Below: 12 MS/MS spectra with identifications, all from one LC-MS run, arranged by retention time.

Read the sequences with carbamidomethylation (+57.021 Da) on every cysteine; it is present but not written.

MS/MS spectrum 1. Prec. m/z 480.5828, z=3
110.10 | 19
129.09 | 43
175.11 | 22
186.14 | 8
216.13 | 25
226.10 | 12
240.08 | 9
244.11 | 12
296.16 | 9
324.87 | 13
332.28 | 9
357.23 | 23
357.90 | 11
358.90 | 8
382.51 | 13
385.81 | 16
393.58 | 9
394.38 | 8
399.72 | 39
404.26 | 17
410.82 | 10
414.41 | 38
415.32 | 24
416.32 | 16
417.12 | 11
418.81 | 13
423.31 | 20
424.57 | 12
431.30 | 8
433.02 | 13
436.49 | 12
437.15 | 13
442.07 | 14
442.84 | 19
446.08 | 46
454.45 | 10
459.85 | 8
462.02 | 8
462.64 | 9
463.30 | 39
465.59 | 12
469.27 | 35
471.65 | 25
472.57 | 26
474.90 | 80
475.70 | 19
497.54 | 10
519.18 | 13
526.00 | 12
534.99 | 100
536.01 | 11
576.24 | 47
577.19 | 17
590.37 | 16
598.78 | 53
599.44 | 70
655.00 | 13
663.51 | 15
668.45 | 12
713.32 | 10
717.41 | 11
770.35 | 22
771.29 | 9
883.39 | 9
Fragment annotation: 175.11 (y1 +R); 404.26 (y3 +TK); 519.18 (y4 +D); 576.24 (y5 +G); 713.32 (y6 +H); 770.35 (y7 +G); 385.81 (y7 2+); 883.39 (y8 +L); 534.99 (y10 2+ +GQ); 598.78 (y11 2+ +K); 399.72 (y11 3+); 663.51 (y12 2+ +E); 244.11 (b2 +NE); 226.10 (b2-H2O); 216.13 (a2); 357.23 (y6 2+ or y10 3+); 474.90 (precursor-H2O 3+); 110.10 (H immonium); 577.19 (y5 iso1); 771.29 (y7 iso1)
Candidate peptides:
1. NEKGQLGHGDTKR - 99%
Modifications: none
Calculated monoisotopic mass: 1438.7277 Da

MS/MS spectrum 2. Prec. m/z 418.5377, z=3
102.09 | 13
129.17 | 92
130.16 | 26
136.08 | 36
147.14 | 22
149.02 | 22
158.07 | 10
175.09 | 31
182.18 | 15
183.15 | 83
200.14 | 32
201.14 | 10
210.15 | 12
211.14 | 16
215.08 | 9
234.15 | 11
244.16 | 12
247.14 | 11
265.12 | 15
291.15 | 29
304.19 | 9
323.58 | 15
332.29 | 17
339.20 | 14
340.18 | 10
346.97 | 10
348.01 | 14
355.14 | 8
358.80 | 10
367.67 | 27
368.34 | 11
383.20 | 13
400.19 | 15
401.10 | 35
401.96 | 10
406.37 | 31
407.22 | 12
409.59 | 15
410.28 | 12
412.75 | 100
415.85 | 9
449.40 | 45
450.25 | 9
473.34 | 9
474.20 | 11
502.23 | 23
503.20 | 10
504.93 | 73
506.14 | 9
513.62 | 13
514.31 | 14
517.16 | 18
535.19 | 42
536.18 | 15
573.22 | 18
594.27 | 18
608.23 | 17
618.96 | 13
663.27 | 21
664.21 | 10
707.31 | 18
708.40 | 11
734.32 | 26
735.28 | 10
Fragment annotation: 147.14 (y1 +K); 234.15 (y2 +S); 291.15 (y3 +G); 535.19 (y5 +ED); 663.27 (y6 +K); 332.29 (y6 2+); 734.32 (y7 +A); 367.67 (y7 2+); 449.40 (y8 2+ +Y); 513.62 (y9 2+ +E); 129.17 (y1-H2O); 573.22 (b5-H2O); 200.14 (a2); 412.75 (precursor-H2O 3+); 136.08 (Y immonium); 536.18 (y5 iso1); 664.21 (y6 iso1); 735.28 (y7 iso1)
Candidate peptides:
1. QVEYAKEDGSK - 99%
Modifications: none
Calculated monoisotopic mass: 1252.5935 Da

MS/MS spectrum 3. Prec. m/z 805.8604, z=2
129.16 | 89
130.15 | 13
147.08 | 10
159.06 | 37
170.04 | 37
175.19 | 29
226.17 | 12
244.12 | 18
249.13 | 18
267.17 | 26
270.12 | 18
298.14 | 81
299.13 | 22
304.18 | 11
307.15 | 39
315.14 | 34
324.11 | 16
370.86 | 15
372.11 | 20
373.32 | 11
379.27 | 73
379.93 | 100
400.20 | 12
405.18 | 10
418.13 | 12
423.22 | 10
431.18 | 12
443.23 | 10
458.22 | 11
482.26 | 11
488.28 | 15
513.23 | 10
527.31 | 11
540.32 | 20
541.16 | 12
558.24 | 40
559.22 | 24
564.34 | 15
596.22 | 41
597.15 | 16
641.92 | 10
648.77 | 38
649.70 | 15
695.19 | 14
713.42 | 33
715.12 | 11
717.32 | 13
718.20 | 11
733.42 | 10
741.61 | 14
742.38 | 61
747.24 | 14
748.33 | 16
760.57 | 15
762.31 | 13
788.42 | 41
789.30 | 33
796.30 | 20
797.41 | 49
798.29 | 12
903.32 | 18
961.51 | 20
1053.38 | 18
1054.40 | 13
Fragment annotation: 147.08 (y1 +K); 307.15 (y2 +C); 596.22 (y4 +CE); 695.19 (y5 +V); 796.30 (y6 +T); 1053.38 (y8 +PC); 527.31 (y8 2+); 648.77 (y10 2+ +KD); 315.14 (b2 +WK); 443.23 (b3 +K); 558.24 (b4 +D); 129.16 (y1-H2O); 418.13 (y3-H2O); 298.14 (b2-NH3); 540.32 (b4-H2O); 597.15 (y4 iso1); 1054.40 (y8 iso1)
Candidate peptides:
1. WKKDPCTVCECK - 99%
Modifications: only the fixed ones
Calculated monoisotopic mass: 1609.7051 Da

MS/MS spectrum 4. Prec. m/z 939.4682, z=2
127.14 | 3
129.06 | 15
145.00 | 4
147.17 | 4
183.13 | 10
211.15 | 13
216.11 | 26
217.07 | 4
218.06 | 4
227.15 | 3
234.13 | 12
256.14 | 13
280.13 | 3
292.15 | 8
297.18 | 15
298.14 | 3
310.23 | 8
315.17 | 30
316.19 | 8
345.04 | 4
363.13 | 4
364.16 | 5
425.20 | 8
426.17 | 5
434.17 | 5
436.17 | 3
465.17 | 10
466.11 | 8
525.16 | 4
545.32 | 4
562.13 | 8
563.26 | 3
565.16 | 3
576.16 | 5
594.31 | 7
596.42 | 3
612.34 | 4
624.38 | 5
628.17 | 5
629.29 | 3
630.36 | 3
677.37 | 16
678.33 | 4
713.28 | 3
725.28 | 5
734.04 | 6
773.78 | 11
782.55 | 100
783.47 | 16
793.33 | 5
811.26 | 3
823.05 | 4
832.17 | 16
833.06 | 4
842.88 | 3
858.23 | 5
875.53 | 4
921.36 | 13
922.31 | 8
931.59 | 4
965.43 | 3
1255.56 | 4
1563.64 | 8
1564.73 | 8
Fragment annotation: 147.17 (y1 +K); 234.13 (y2 +S); 363.13 (y3 +E); 434.17 (y4 +A); 562.13 (y5 +Q); 677.37 (y6 +D); 965.43 (y8 +CK); 734.04 (y13 2+); 1563.64 (y14 +P); 782.55 (y14 2+); 832.17 (y15 2+ +V); 216.11 (b2 +SK); 315.17 (b3 +V); 624.38 (b6 +PLV); 129.06 (y1-H2O); 545.32 (y5-NH3); 297.18 (b3-H2O); 596.42 (a6); 563.26 (y5 iso1); 678.33 (y6 iso1); 1564.73 (y14 iso1)
Candidate peptides:
1. SKVPLVDSSCKDQAESK - 99%
Modifications: only the fixed ones
Calculated monoisotopic mass: 1876.9200 Da

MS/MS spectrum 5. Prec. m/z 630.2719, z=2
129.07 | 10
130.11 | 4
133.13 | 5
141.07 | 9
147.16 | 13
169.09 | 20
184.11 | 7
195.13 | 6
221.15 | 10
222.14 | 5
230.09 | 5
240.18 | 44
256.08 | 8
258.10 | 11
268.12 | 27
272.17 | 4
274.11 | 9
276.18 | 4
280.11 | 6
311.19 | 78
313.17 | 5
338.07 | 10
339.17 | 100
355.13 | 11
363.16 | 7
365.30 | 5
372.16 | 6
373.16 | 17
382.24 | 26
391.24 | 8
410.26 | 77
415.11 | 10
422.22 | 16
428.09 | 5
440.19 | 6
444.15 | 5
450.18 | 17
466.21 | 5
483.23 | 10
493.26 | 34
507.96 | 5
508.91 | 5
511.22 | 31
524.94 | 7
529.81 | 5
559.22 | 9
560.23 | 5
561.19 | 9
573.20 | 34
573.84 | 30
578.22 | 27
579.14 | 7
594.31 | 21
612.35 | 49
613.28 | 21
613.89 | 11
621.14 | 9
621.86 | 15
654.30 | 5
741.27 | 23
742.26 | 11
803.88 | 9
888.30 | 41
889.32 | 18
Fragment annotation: 147.16 (y1 +K); 276.18 (y2 +E); 363.16 (y3 +S); 450.18 (y4 +S); 578.22 (y5 +Q); 741.27 (y6 +Y); 888.30 (y7 +F); 573.20 (y9 2+ +PC); 372.16 (b3 +NPC); 129.07 (y1-H2O); 258.10 (y2-H2O); 561.19 (y5-NH3); 195.13 (b2-NH3); 355.13 (b3-NH3); 184.11 (a2); 654.30 (a5); 621.14 (precursor-H2O 2+); 579.14 (y5 iso1); 742.26 (y6 iso1); 889.32 (y7 iso1)
Candidate peptides:
1. NPCFYQSSEK - 99%
Modifications: only the fixed ones
Calculated monoisotopic mass: 1258.5288 Da

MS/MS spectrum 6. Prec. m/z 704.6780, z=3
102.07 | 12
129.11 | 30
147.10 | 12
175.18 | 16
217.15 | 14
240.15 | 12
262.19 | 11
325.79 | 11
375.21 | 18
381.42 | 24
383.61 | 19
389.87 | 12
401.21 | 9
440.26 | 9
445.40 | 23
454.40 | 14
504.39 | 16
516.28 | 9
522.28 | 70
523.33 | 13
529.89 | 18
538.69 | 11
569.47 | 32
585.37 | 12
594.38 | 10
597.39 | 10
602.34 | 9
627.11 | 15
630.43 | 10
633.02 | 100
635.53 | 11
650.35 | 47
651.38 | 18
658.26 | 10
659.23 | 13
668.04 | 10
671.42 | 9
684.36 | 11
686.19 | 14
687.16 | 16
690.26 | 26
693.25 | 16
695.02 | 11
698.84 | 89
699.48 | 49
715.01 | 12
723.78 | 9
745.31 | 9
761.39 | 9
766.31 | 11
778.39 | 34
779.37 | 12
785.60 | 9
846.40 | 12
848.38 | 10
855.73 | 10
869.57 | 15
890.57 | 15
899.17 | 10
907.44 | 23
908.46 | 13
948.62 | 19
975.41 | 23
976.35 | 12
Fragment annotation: 175.18 (y1 +R); 262.19 (y2 +S); 375.21 (y3 +L); 522.28 (y4 +F); 650.35 (y5 +K); 325.79 (y5 2+); 778.39 (y6 +Q); 389.87 (y6 2+); 907.44 (y7 +E); 454.40 (y7 2+); 569.47 (y9 2+ +TE); 684.36 (y11 2+ +TE); 785.60 (y13 2+ +DS); 899.17 (y15 2+ +AR); 948.62 (y16 2+ +V); 633.02 (y16 3+); 217.15 (b2 +TD); 658.26 (b6); 745.31 (b7 +S); 846.40 (b8 +T); 975.41 (b9 +E); 538.69 (b10 2+ +T); 668.04 (b12 2+ +EE); 869.57 (b15 2+ +QKF); 761.39 (y6-NH3); 529.89 (b10-H2O 2+); 698.84 (precursor-H2O 3+); 523.33 (y4 iso1); 651.38 (y5 iso1); 779.37 (y6 iso1); 908.46 (y7 iso1); 976.35 (b9 iso1)
Candidate peptides:
1. TDVARDSTETEEQKFLSR - 99%
Modifications: none
Calculated monoisotopic mass: 2111.0131 Da

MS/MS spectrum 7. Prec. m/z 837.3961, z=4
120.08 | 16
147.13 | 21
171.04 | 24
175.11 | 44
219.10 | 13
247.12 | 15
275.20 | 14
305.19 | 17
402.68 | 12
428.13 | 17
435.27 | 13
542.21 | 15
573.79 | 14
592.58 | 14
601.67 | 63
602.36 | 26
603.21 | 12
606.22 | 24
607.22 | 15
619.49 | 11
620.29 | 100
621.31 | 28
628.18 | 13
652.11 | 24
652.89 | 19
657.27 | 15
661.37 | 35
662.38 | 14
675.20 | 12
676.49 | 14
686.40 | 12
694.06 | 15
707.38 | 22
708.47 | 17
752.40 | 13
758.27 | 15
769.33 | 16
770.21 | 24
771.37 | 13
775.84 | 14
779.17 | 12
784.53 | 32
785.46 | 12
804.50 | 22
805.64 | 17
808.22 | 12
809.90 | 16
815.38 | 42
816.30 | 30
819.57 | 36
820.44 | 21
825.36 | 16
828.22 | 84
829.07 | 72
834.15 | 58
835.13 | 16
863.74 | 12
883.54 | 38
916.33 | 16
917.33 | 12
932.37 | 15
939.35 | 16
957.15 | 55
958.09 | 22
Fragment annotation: 147.13 (y1 +K); 275.20 (y2 +K); 606.22 (y5 +SED); 707.38 (y6 +T); 784.53 (y14 2+); 834.15 (y15 2+ +V); 883.54 (y16 2+ +V); 957.15 (y17 2+ +F); 435.27 (b4); 620.29 (b6 +GQ); 804.50 (b8 +PS); 402.68 (b8 2+); 661.37 (b12 2+); 602.36 (b6-H2O); 120.08 (F immonium); 603.21 (b6-H2O iso1); 621.31 (b6 iso1)
Candidate peptides:
1. HPVTGQPSQDNCIFVVNDQTVATMTSEDKK - 99%
Modifications: only the fixed ones
Calculated monoisotopic mass: 3345.5606 Da

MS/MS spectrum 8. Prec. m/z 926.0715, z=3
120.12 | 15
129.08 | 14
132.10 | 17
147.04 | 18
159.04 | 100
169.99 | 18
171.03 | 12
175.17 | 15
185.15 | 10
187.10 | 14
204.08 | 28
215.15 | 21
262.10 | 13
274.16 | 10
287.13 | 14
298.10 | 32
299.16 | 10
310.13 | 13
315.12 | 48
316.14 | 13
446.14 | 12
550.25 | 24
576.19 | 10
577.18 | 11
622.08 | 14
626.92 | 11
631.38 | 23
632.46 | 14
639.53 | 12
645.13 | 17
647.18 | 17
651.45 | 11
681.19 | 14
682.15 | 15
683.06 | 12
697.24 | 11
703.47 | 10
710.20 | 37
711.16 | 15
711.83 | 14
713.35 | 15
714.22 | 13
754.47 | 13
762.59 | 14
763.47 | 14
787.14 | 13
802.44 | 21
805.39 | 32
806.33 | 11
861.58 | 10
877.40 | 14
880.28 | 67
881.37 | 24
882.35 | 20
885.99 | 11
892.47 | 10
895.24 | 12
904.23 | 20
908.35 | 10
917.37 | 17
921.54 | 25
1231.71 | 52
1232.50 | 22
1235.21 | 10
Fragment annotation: 175.17 (y1 +R); 262.10 (y2 +S); 550.25 (y4 +CQ); 710.20 (y5 +C); 880.28 (y7 +GL); 626.92 (y11 2+); 921.54 (y17 2+); 1231.71 (y22 2+); 315.12 (b2 +WQ); 446.14 (b3 +M); 805.39 (y6-H2O); 298.10 (b2-NH3); 917.37 (b7-H2O); 287.13 (a2); 120.12 (F immonium); 159.04 (W immonium); 711.16 (y5 iso1); 806.33 (y6-H2O iso1); 881.37 (y7 iso1)
Candidate peptides:
1. WQMNPYDRGSAFAIGSDGLCCQSR - 90%
Modifications: only the fixed ones
Calculated monoisotopic mass: 2775.1952 Da

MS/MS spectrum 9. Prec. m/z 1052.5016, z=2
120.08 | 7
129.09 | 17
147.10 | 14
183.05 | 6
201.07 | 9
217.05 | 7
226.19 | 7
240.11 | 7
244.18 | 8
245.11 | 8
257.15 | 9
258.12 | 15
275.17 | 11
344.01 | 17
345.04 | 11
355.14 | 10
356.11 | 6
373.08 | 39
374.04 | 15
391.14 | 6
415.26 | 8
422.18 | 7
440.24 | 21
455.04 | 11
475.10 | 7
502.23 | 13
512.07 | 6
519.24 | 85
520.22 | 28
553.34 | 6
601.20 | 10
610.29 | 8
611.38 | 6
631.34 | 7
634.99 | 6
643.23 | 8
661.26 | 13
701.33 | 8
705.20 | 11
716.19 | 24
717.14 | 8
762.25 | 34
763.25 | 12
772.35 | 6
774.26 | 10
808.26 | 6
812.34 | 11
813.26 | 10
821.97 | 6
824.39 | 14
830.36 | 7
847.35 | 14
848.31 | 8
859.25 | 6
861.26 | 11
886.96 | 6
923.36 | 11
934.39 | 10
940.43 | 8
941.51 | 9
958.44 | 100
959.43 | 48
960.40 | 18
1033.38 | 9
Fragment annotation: 147.10 (y1 +K); 275.17 (y2 +Q); 422.18 (y3 +F); 519.24 (y4 +P); 705.20 (y6 +GE); 762.25 (y7 +G); 861.26 (y8 +V); 958.44 (y9 +P); 244.18 (b2 +KD); 373.08 (b3 +E); 601.20 (b5 +PM); 716.19 (b6 +D); 847.35 (b7 +M); 934.39 (b8 +S); 1033.38 (b9 +V); 129.09 (y1-H2O); 257.15 (y2-H2O); 258.12 (y2-NH3); 502.23 (y4-NH3); 631.34 (y5-NH3); 940.43 (y9-H2O); 226.19 (b2-H2O); 355.14 (b3-H2O); 830.36 (b7-NH3); 120.08 (F immonium); 520.22 (y4 iso1); 717.14 (b6 iso1); 763.25 (y7 iso1); 848.31 (b7 iso1); 959.43 (y9 iso1)
Candidate peptides:
1. KDEPMDMSVIPVGGEPFQK - 90%
Modifications: none
Calculated monoisotopic mass: 2103.0017 Da

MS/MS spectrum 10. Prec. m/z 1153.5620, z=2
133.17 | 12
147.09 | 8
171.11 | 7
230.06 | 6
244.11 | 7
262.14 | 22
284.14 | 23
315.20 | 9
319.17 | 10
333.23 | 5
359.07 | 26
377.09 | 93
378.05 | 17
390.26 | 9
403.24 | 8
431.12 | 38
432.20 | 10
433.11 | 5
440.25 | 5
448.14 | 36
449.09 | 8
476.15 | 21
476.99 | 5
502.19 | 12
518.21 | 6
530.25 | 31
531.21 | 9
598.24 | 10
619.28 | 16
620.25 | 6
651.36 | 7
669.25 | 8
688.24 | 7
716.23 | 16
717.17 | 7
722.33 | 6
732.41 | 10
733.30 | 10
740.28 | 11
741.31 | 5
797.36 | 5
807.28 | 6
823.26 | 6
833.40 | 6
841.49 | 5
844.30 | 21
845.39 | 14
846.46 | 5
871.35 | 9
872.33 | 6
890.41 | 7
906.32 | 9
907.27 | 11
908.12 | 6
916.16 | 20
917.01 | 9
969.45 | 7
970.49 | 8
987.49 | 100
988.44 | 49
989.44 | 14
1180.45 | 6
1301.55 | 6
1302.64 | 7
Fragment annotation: 147.09 (y1 +K); 319.17 (y3 +AT); 390.26 (y4 +A); 518.21 (y5 +Q); 619.28 (y6 +T); 732.41 (y7 +L); 833.40 (y8 +T); 890.41 (y9 +G); 987.49 (y10 +P); 651.36 (y12 2+ +WQ); 916.16 (y17 2+); 262.14 (b2 +CT); 377.09 (b3 +D); 476.15 (b4 +V); 906.32 (b8); 230.06 (y2-H2O); 969.45 (y10-H2O); 970.49 (y10-NH3); 244.11 (b2-H2O); 359.07 (b3-H2O); 1301.55 (b11-H2O); 1302.64 (b11-NH3); 448.14 (a4); 378.05 (b3 iso1); 476.99 (b4 iso1); 620.25 (y6 iso1); 988.44 (y10 iso1)
Candidate peptides:
1. CTDVPGEFVWQPGTLTQAATK - 99%
Modifications: only the fixed ones
Calculated monoisotopic mass: 2305.1049 Da

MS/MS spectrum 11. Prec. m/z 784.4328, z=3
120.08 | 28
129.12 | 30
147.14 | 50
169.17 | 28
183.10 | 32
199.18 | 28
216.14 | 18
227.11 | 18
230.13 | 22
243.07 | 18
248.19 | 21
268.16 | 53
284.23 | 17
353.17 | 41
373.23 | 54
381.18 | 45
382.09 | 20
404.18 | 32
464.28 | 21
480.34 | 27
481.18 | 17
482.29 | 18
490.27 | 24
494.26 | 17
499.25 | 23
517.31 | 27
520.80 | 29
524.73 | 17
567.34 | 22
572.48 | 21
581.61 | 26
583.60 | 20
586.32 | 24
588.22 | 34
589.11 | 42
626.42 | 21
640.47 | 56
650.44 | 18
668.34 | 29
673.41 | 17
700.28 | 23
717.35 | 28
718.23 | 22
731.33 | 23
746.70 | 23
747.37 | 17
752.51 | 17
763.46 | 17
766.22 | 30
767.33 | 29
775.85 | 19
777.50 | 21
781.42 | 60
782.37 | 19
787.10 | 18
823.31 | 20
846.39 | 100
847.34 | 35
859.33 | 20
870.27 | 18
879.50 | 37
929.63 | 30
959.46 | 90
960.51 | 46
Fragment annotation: 147.14 (y1 +K); 373.23 (y3 +PE); 588.22 (y5 +SK); 717.35 (y6 +E); 846.39 (y7 +E); 959.46 (y8 +I); 480.34 (y8 2+); 929.63 (y16 2+); 268.16 (b3 +LPG); 381.18 (b4 +I); 494.26 (b5 +L); 781.42 (b7 +TW); 640.47 (b12 2+); 129.12 (y1-H2O); 700.28 (y6-NH3); 763.46 (b7-H2O); 183.10 (a2); 567.34 (a6); 586.32 (y10 2+ or y15 3+); 782.37 (b7 iso1); 847.34 (y7 iso1); 960.51 (y8 iso1)
Candidate peptides:
1. LPGILTWPTSNVIIEESKPEK - 99%
Modifications: none
Calculated monoisotopic mass: 2350.2784 Da

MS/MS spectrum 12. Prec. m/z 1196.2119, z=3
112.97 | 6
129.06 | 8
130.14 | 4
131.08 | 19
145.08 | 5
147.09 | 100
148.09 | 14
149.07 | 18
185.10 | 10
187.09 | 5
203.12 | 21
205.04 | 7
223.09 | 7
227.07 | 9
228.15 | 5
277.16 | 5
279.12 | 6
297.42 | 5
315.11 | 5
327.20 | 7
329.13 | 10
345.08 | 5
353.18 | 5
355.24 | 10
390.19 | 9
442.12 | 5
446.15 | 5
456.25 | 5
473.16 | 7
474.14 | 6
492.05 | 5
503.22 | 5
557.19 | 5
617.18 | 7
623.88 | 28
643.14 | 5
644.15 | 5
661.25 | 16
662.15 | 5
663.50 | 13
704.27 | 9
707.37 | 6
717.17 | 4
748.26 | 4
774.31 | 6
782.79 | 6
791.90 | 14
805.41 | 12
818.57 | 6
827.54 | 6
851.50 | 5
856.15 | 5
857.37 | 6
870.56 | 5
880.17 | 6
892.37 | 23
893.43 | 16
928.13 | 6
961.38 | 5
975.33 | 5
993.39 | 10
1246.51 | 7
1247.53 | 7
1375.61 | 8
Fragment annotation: 147.09 (y1 +K); 390.19 (y3 +NE); 503.22 (y4 +L); 617.18 (y5 +N); 704.27 (y6 +S); 805.41 (y7 +T); 892.37 (y8 +S); 1246.51 (y11 +PEQ); 623.88 (y11 2+); 1375.61 (y12 +E); 187.09 (b2 +EG); 345.08 (b4 +SA); 492.05 (b5 +F); 663.50 (b12 2+); 993.39 (b19 2+); 129.06 (y1-H2O); 327.20 (b4-H2O); 893.43 (y8 iso1)
Candidate peptides:
1. EGSAFEDDDM(+15.99)LVSTSASNLLLEPEQSTSNLNEK - 90%
Modifications: oxidation on M10
Calculated monoisotopic mass: 3585.6152 Da

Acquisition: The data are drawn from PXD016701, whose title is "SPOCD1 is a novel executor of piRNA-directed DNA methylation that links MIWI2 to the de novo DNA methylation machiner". The origin of the sample is Mus musculus. Sample details: material: foetal testis; time: embryonic day 16.5; genotype: Spocd1 HA-tagged (Spocd1HA/+); treatment: benzonase; extract: anti-HA immunoprecipitation. Proteins were cut into peptides with trypsin. Acquired on Orbitrap Fusion Lumos with HCD. Fragments were measured at unit resolution, so match them within 0.5 m/z.